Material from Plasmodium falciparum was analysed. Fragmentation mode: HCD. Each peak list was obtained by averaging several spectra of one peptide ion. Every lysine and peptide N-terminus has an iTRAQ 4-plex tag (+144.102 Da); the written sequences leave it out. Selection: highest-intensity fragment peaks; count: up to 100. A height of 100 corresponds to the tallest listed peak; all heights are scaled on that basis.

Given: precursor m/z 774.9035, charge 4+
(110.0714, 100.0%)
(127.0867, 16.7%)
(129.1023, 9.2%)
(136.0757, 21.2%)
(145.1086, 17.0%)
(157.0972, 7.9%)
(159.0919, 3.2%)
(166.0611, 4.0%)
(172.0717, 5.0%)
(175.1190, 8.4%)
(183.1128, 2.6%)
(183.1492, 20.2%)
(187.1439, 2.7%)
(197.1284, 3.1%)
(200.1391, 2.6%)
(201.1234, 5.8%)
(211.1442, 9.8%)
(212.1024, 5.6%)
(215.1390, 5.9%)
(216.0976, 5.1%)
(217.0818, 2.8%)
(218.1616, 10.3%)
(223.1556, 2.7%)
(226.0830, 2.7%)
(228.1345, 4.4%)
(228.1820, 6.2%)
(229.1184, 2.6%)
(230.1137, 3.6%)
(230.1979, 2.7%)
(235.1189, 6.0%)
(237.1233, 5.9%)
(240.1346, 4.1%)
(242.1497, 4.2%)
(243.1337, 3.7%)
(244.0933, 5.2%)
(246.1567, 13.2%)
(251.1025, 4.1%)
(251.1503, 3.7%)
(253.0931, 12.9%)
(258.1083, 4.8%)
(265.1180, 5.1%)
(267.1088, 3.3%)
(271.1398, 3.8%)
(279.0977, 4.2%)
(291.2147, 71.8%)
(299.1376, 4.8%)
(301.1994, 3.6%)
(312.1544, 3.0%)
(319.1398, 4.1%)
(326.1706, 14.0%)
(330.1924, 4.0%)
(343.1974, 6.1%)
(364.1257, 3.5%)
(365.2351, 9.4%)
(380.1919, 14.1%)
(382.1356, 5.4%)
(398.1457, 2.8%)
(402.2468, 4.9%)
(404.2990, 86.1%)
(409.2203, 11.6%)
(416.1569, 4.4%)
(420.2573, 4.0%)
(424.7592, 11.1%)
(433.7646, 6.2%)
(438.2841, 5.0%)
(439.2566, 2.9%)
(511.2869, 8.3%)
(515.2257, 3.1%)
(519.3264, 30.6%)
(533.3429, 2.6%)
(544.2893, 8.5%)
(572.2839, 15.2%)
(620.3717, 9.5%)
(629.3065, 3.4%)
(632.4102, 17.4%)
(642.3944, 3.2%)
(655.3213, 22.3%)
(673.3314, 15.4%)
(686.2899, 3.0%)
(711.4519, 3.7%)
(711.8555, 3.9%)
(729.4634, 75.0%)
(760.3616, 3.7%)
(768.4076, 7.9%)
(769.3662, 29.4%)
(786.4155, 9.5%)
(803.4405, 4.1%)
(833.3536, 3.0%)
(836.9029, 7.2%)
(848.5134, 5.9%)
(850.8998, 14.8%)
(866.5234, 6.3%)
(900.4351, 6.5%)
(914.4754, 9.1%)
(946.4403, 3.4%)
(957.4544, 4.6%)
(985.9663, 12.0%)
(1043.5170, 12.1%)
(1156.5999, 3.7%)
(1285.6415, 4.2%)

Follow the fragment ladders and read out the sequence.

Precursor neutral mass is 3095.585 Da (m/z 774.9035, charge state 4+).

y-ion series, C-terminus onward, starting at 19.018 (water plus a proton):
y1 291.2147: +272.1969 = K(+144.10)
y2 404.2990: +113.0843 = L/I
y3 519.3264: +115.0274 = D
y4 632.4102: +113.0838 = L/I
y5 729.4634: +97.0532 = P
y6 866.5234: +137.0600 = H
Spacing between the final y ion and MH+: 2230.07 = a gap (residues unknown)

b ions read from the N-terminal end; the starting point is a proton (1.007):
b1 246.1567: +245.1494 = T with the terminal +144.10
b2 409.2203: +163.0636 = Y
b3 572.2839: +163.0636 = Y
b4 673.3314: +101.0475 = T
b5 786.4155: +113.0841 = L/I
b6 914.4754: +128.0599 = Q
b7 1043.5170: +129.0416 = E
b8 1156.5999: +113.0829 = L/I
b9 1285.6415: +129.0416 = E

Joining the ladders at b 1285.6415 and y 866.5234: 945.43 = a gap (residues unknown)

So far the sequence reads TYYTLQELE[945.43]HPLDLK, with masses in place of the unread parts. Read L as L or I.

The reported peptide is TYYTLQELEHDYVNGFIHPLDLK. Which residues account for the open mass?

945.43: HDYVNGFI, 945.434 by calculation
The peptide's calculated mass is 3095.585 Da.

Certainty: 99%
Matched peaks:
110.0714	Imm-H
136.0757	Imm-Y
145.1086	cleaved tag
172.0717	internal NG
183.1492	internal PL-28
187.1439	internal TL-28
197.1284	internal TL-18
201.1234	internal LD-28
211.1442	internal PL
215.1390	internal TL
218.1616	a1
223.1556	internal IH-28
229.1184	internal LD
230.1137	internal QE-28
235.1189	internal HP
237.1233	internal YT-28
242.1497	internal LQ
243.1337	internal EL
246.1567	b1
251.1025	internal DY-28
251.1503	internal IH
253.0931	internal HD
258.1083	internal QE
265.1180	internal YT
267.1088	internal EH
271.1398	internal VNG
279.0977	internal DY
291.2147	y1
319.1398	internal NGF
326.1706	internal PLD
343.1974	internal TLQ
364.1257	internal EHD-18
365.2351	y5^2
380.1919	internal LEH
382.1356	internal EHD
404.2990	y2
409.2203	b2
416.1569	internal HDY
424.7592	y6-18^2
433.7646	y6^2
439.2566	internal PLDL
515.2257	internal HDYV
519.3264	y3
544.2893	a3
572.2839	b3
632.4102	y4
655.3213	b4-18
673.3314	b4
711.4519	y5-18
711.8555	b10^2
729.4634	y5
760.3616	b11-18^2
768.4076	b5-18
769.3662	b11^2
786.4155	b5
848.5134	y6-18
850.8998	b12^2
866.5234	y6
900.4351	b13^2
914.4754	b6
957.4544	b14^2
985.9663	b15^2
1043.5170	b7
1156.5999	b8
1285.6415	b9